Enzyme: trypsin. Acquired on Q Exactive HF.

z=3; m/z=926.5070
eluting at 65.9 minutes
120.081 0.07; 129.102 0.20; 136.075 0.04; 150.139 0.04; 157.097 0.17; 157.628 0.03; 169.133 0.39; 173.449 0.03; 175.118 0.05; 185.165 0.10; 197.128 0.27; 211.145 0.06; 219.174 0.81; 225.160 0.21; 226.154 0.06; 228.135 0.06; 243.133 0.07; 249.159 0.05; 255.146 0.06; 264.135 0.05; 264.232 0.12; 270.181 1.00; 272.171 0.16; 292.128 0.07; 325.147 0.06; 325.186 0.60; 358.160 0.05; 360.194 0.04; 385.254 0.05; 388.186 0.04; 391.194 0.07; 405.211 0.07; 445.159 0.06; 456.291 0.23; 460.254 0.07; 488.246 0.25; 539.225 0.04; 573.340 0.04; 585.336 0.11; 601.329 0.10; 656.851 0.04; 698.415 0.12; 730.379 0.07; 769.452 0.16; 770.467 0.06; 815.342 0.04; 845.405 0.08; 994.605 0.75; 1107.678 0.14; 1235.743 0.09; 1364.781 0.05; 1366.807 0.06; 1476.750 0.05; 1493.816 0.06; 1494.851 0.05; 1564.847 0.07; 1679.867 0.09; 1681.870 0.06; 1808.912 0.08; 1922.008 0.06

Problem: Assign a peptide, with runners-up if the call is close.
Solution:
1. GVIVPVQYLEDAEEQLPKALEALPR (firm, 99%)

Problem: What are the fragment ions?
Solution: 175.118 = y1; 272.171 = y2; 385.254 = y3; 456.291 = y4; 585.336 = y5; 698.415 = y6; 769.452 = y7; 994.605 = y9; 1107.678 = y10; 1235.743 = y11; 1364.781 = y12; 1493.816 = y13; 1564.847 = y14; 1679.867 = y15; 1808.912 = y16; 1922.008 = y17; 157.097 = b2; 270.181 = b3; 255.146 = y2-NH3; 129.102 = a2; 169.133 = internal VP-CO; 197.128 = internal VP; 211.145 = internal LP; 226.154 = internal PK; 228.135 = internal VQ; 243.133 = internal LE; 264.135 = internal QY-CO; 292.128 = internal QY; 325.186 = internal PVQ; 358.160 = internal LED; 391.194 = internal VQY; 405.211 = internal QYL; 488.246 = internal PVQY; 601.329 = internal PVQYL; 136.075 = Y immonium

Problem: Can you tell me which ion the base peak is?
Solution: The ion b3 gives the peak at m/z 270.181; it corresponds to the first 3 residues (GVI), charge 1+.

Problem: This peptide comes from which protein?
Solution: Acetyl-CoA carboxylase (IFM53868_00819, A0ABQ1A354, Aspergillus udagawae), residues 1182 to 1206; the same sequence is also encoded elsewhere (other genes: 5).

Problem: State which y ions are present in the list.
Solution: y1, y2, y3, y4, y5, y6, y7, y9, y10, y11, y12, y13, y14, y15, y16 and y17.

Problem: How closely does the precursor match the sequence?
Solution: Error in ppm: -0.7 (calculated m/z 926.5076).